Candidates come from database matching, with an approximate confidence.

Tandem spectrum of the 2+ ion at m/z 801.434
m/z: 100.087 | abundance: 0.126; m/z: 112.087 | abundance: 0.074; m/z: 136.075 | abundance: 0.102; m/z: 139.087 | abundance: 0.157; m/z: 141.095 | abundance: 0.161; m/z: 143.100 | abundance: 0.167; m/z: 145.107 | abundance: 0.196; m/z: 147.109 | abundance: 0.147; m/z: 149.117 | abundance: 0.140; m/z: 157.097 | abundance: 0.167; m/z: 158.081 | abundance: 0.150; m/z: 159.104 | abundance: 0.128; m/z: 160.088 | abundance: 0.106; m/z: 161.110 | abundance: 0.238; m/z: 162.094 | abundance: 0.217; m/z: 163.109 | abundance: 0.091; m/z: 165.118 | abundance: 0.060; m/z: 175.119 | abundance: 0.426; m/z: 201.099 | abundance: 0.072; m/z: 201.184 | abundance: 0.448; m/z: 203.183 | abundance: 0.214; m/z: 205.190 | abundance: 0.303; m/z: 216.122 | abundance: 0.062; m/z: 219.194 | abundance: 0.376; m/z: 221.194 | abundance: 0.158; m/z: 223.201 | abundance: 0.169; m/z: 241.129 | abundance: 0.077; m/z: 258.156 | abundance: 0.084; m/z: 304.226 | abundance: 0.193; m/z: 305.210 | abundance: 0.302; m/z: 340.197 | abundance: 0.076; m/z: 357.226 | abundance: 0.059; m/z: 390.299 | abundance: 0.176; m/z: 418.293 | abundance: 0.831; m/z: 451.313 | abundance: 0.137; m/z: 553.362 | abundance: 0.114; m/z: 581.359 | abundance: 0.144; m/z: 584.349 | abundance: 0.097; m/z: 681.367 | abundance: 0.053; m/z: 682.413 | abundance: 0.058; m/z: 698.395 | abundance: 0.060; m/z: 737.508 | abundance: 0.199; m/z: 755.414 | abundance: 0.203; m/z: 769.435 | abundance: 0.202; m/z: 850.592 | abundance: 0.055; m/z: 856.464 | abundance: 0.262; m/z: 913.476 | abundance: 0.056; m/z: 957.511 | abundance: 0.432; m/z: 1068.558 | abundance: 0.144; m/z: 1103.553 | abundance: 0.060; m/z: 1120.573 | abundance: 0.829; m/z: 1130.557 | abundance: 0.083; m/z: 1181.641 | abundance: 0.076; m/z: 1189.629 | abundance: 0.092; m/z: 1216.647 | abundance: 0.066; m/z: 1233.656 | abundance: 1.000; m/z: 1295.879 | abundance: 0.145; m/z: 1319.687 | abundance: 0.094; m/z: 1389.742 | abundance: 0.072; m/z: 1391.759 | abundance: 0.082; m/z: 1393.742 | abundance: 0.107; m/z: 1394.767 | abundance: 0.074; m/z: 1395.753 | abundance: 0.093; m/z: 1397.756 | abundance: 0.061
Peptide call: [+304.2054]-LYTTGNGGIVM[+15.9949]R
Confidence: 99%
PTMs: an iTRAQ 8-plex tag on the N-terminus and oxidation on M11 | Monoisotopic mass: 1600.8550 Da | Share of listed intensity explained: 40% | Cleavages seen: 6 of 11 | Organism: Phaeodactylum tricornutum
Fragment matches:
m/z: 100.087 | abundance: 0.126 | ann: none; m/z: 112.087 | abundance: 0.074 | ann: immonium R-NH3; m/z: 136.075 | abundance: 0.102 | ann: immonium Y; m/z: 139.087 | abundance: 0.157 | ann: none; m/z: 141.095 | abundance: 0.161 | ann: none; m/z: 143.100 | abundance: 0.167 | ann: none; m/z: 145.107 | abundance: 0.196 | ann: none; m/z: 147.109 | abundance: 0.147 | ann: none; m/z: 149.117 | abundance: 0.140 | ann: none; m/z: 157.097 | abundance: 0.167 | ann: none; m/z: 158.081 | abundance: 0.150 | ann: none; m/z: 159.104 | abundance: 0.128 | ann: none; m/z: 160.088 | abundance: 0.106 | ann: none; m/z: 161.110 | abundance: 0.238 | ann: none; m/z: 162.094 | abundance: 0.217 | ann: none; m/z: 163.109 | abundance: 0.091 | ann: none; m/z: 165.118 | abundance: 0.060 | ann: none; m/z: 175.119 | abundance: 0.426 | ann: y1; m/z: 201.099 | abundance: 0.072 | ann: none; m/z: 201.184 | abundance: 0.448 | ann: none; m/z: 203.183 | abundance: 0.214 | ann: none; m/z: 205.190 | abundance: 0.303 | ann: none; m/z: 216.122 | abundance: 0.062 | ann: none; m/z: 219.194 | abundance: 0.376 | ann: none; m/z: 221.194 | abundance: 0.158 | ann: none; m/z: 223.201 | abundance: 0.169 | ann: none; m/z: 241.129 | abundance: 0.077 | ann: none; m/z: 258.156 | abundance: 0.084 | ann: y2-CH4SO; m/z: 304.226 | abundance: 0.193 | ann: none; m/z: 305.210 | abundance: 0.302 | ann: cleaved tag; m/z: 340.197 | abundance: 0.076 | ann: none; m/z: 357.226 | abundance: 0.059 | ann: y3-CH4SO; m/z: 390.299 | abundance: 0.176 | ann: a1; m/z: 418.293 | abundance: 0.831 | ann: b1; m/z: 451.313 | abundance: 0.137 | ann: none; m/z: 553.362 | abundance: 0.114 | ann: a2; m/z: 581.359 | abundance: 0.144 | ann: b2; m/z: 584.349 | abundance: 0.097 | ann: y6-CH4SO; m/z: 681.367 | abundance: 0.053 | ann: none; m/z: 682.413 | abundance: 0.058 | ann: b3; m/z: 698.395 | abundance: 0.060 | ann: y7-CH4SO; m/z: 737.508 | abundance: 0.199 | ann: none; m/z: 755.414 | abundance: 0.203 | ann: y8-CH4SO; m/z: 769.435 | abundance: 0.202 | ann: p-CH4SO^2; m/z: 850.592 | abundance: 0.055 | ann: none; m/z: 856.464 | abundance: 0.262 | ann: y9-CH4SO; m/z: 913.476 | abundance: 0.056 | ann: none; m/z: 957.511 | abundance: 0.432 | ann: y10-CH4SO; m/z: 1068.558 | abundance: 0.144 | ann: b8; m/z: 1103.553 | abundance: 0.060 | ann: none; m/z: 1120.573 | abundance: 0.829 | ann: y11-CH4SO; m/z: 1130.557 | abundance: 0.083 | ann: none; m/z: 1181.641 | abundance: 0.076 | ann: b9; m/z: 1189.629 | abundance: 0.092 | ann: none; m/z: 1216.647 | abundance: 0.066 | ann: none; m/z: 1233.656 | abundance: 1.000 | ann: none; m/z: 1295.879 | abundance: 0.145 | ann: none; m/z: 1319.687 | abundance: 0.094 | ann: none; m/z: 1389.742 | abundance: 0.072 | ann: none; m/z: 1391.759 | abundance: 0.082 | ann: none; m/z: 1393.742 | abundance: 0.107 | ann: none; m/z: 1394.767 | abundance: 0.074 | ann: none; m/z: 1395.753 | abundance: 0.093 | ann: none; m/z: 1397.756 | abundance: 0.061 | ann: none

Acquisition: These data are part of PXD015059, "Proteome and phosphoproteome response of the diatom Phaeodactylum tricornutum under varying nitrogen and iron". The sample originates from Phaeodactylum tricornutum. Experimental condition: material: cells. Protein cleavage by trypsin. MS used: LTQ Orbitrap Velos.